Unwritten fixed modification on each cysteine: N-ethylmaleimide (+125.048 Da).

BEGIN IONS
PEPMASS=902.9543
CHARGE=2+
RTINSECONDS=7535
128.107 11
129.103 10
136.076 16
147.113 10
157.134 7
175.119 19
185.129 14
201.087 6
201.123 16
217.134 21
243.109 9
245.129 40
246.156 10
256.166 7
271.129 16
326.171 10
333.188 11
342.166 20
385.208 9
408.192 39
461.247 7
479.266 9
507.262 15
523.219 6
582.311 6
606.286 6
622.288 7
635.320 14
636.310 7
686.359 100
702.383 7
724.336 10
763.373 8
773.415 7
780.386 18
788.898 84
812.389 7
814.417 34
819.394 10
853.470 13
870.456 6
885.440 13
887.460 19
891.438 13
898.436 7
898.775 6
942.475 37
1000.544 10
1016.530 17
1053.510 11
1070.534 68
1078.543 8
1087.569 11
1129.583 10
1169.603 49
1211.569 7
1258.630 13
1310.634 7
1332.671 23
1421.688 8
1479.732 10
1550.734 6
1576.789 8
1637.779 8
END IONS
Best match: DIPFYVQQQPQQSAR
Estimated confidence: 0.99
Formula: C80H121N23O25 | Calculated monoisotopic mass: 1803.8904 Da | Bond coverage: 12 of 14 | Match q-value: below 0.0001 | Measured neutral mass: 1803.894 Da | Residues whose order the peaks leave open: D1-I2, P10-Q11
Peak annotations:
y1+ 175.119
y2+ 246.156
y3+ 333.188
y4+ 461.247
y6+ 686.359
y7+ 814.417
y8+ 942.475
y9+ 1070.534
y10+ 1169.603
y11+ 1332.671
y12+ 1479.732
y13+ 1576.789
y13++ 788.898
b3+ 326.171
y9-NH3+ 1053.510
y13-NH3++ 780.386
a2+ 201.123
internal-PF-CO 217.134
internal-PF 245.129
internal-PFY 408.192
internal-PFYV 507.262
internal-PFYVQ 635.320
internal-PFYVQQ 763.373
imm Y 136.076

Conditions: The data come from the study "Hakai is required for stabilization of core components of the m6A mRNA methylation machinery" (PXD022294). The sample material stems from Drosophila melanogaster. Sample details: strain: S2R+; material: cells; genotype: control knockdown (lacZ dsRNA). Proteins were proteolysed with trypsin. The instrument was Q Exactive Plus, and the fragmentation method was HCD.